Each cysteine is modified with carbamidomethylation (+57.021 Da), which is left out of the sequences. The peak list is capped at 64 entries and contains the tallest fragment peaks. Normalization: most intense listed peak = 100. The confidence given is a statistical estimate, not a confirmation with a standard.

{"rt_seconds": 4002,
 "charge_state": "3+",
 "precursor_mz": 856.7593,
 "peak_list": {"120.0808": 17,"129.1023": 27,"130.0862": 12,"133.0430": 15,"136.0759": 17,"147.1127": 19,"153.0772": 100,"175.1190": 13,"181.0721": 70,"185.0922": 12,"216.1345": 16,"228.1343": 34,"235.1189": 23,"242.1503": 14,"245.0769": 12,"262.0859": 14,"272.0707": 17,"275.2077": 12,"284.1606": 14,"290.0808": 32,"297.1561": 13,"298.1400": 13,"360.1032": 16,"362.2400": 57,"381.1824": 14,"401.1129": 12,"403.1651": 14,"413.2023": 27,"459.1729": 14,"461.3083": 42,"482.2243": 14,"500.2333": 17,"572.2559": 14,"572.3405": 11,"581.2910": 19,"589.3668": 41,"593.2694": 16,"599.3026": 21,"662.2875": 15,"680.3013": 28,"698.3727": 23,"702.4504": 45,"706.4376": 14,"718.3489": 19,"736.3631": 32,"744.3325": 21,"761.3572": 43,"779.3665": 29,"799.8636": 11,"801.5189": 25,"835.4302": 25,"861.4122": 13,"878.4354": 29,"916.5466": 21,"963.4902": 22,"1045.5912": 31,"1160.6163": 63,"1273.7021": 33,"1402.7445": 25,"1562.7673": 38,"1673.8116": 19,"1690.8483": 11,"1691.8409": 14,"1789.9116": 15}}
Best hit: [Carbamyl]-HPSVESVVQCEIDEDVIQVSKK 99%
Modifications: carbamylation on the N-terminus
Chemical formula: C108H178N30O40S
Calculated mass: 2567.2537 Da
Error: +0.9 ppm
Intensity explained: 76%
Protein: Spermidine synthase (SRM, P19623)
Residues: 114-135
Measured neutral mass: 2567.256 Da
Order taken from the database: P2-E5
Identified fragments:
  153.08 a1
  181.07 b1
  1160.62 y10
  362.24 y3
  702.45 y6
  761.36 b7-H2O
  461.31 y4
  589.37 y5
  1562.77 y13
  228.13 int. VQ
  1273.70 y11
  290.08 int. CE
  1045.59 y9
  779.37 b7
  878.44 b8
  680.30 b6
  413.20 int. PSVE
  129.10 y1-H2O
  801.52 y7
  1402.74 y12
  599.30 int. PSVESV
  916.55 y8
  1673.81 y14-NH3
  147.11 y1
  272.07 int. CE-H2O
  500.23 int. PSVES
  216.13 int. SK
  593.27 b5
  360.10 int. DED
  133.04 imm(C(cam))
  662.29 b6-H2O
  1789.91 y15
  459.17 int. DEDV
  403.17 int. CEI
  381.18 b7-H2O^2+
  262.09 int. CE-CO
  284.16 int. PSV
  242.15 int. IQ
  245.08 int. DE
  130.09 y1-NH3
  275.21 y2
  185.09 int. PS
  572.34 y5-NH3

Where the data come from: The sample analysed here came from Homo sapiens. Recorded for this sample: clinical group: histologically normal; time: adult; material: CD4+ T cells; extract: basic reversed-phase peptide fractionation; method: basic reversed-phase fractionation, LTQ Orbitrap Elite; fraction: 14. The proteins had been digested by trypsin. Precursor fragmentation: HCD.